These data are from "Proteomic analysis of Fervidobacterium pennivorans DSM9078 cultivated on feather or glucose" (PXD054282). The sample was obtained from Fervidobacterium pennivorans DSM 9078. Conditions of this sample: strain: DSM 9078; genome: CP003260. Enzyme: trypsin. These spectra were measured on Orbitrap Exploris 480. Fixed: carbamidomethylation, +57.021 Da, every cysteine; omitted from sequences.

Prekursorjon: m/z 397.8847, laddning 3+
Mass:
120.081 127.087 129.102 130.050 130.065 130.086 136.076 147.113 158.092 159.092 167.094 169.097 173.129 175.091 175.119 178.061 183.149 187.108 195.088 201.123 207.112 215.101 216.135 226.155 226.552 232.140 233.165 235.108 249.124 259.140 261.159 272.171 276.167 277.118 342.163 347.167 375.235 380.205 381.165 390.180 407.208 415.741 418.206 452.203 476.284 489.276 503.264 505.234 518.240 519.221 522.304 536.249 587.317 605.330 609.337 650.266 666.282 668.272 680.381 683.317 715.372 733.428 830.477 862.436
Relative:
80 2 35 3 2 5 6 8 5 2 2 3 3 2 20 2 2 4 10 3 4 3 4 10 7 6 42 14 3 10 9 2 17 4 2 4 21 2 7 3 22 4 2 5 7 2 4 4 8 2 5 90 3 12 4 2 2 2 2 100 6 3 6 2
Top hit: VDFPKPTPYK
Estimated confidence: likely
Alternative assignments: none close
Identified fragments: 120.081 = imm. F | 129.102 = y1-H2O | 605.330 = y5 | 147.113 = y1 | 830.477 = y7 | 136.076 = imm. Y | 130.086 = y1-NH3 | 415.741 = y7²⁺ | 187.108 = a2 | 587.317 = b5 | 733.428 = y6 | 215.101 = b2 | 489.276 = y8²⁺